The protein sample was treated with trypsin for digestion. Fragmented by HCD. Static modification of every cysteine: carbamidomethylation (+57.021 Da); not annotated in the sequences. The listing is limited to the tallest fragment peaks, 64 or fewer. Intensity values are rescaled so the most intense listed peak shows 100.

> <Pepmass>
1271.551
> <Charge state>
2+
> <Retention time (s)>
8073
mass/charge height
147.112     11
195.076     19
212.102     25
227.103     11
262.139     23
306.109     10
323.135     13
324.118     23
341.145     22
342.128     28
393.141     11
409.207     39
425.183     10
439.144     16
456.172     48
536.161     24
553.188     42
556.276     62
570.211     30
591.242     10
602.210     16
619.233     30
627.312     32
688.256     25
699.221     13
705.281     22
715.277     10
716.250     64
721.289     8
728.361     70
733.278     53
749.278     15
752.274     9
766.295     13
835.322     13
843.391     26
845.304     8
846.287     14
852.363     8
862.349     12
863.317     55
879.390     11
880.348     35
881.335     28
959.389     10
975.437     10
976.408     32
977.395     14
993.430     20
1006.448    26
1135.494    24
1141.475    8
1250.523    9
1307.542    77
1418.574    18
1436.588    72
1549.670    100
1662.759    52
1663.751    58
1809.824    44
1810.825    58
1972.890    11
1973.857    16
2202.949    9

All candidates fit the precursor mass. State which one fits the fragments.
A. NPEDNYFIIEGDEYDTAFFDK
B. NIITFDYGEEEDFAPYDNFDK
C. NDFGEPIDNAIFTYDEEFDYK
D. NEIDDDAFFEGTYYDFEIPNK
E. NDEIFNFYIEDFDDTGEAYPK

NPEDNYFIIEGDEYDTAFFDK, choice A.

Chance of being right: 0.99
What each peak is: [(147.112, "y1"), (262.139, "y2"), (409.207, "y3"), (556.276, "y4"), (627.312, "y5"), (728.361, "y6"), (843.391, "y7"), (1006.448, "y8"), (1135.494, "y9"), (1250.523, "y10"), (1307.542, "y11"), (1436.588, "y12"), (1549.670, "y13"), (1662.759, "y14"), (1809.824, "y15"), (1972.890, "y16"), (212.102, "b2"), (341.145, "b3"), (456.172, "b4"), (570.211, "b5"), (733.278, "b6"), (880.348, "b7"), (993.430, "b8"), (1418.574, "y12-H2O"), (195.076, "b2-NH3"), (323.135, "b3-H2O"), (324.118, "b3-NH3"), (439.144, "b4-NH3"), (553.188, "b5-NH3"), (715.277, "b6-H2O"), (716.250, "b6-NH3"), (863.317, "b7-NH3"), (976.408, "b8-NH3"), (705.281, "a6"), (227.103, "int(PE)"), (342.128, "int(PED)"), (393.141, "int(DNY)"), (425.183, "int(NYF)"), (619.233, "int(PEDNY)"), (1663.751, "y14 isotope"), (1810.825, "y15 isotope")]